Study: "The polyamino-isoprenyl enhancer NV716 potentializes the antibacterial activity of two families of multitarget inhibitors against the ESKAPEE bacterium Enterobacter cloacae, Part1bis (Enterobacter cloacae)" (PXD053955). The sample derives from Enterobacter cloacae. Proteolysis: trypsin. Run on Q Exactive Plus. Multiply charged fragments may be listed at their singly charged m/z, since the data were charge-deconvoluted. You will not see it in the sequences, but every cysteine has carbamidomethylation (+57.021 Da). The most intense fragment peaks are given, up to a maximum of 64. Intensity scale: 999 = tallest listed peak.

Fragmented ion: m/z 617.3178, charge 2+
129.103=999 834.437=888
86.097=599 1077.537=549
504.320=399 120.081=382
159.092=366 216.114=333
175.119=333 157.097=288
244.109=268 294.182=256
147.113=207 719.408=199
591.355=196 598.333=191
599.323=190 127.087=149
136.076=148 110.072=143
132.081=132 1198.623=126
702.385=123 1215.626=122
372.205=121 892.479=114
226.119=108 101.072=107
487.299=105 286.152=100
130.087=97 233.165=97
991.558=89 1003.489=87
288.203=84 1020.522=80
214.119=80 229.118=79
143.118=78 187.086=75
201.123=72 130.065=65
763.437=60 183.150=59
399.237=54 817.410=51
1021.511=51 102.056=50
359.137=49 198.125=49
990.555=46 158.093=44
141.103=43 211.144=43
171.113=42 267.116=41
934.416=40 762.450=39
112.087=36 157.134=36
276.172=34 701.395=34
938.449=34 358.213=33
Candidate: GVGWDQSPIFK - 0.99
Modified residues: none; Formula: C58H84N14O16; Error: +1.7 ppm; Share of listed intensity explained: 67%; Bond coverage: 8 of 10; Stretches of unproven order: G1-V2, P8-I9
Peaks accounted for: 129.103 = a2, 834.437 = y7, 86.097 = L/I immonium, 1077.537 = y9, 504.320 = y4, 120.081 = F immonium, 159.092 = W immonium, 216.114 = GW-CO internal, 157.097 = b2, 244.109 = GW internal, 294.182 = y2, 147.113 = y1, 719.408 = y6, 591.355 = y5, 702.385 = y6-NH3, 101.072 = Q immonium, 130.087 = y1-NH3, 1003.489 = y8-NH3, 1020.522 = y8, 214.119 = b3, 183.150 = PI-CO internal, 817.410 = y7-NH3, 359.137 = GWD internal, 211.144 = PI internal, 276.172 = y2-H2O, 701.395 = y6-H2O, 358.213 = PIF internal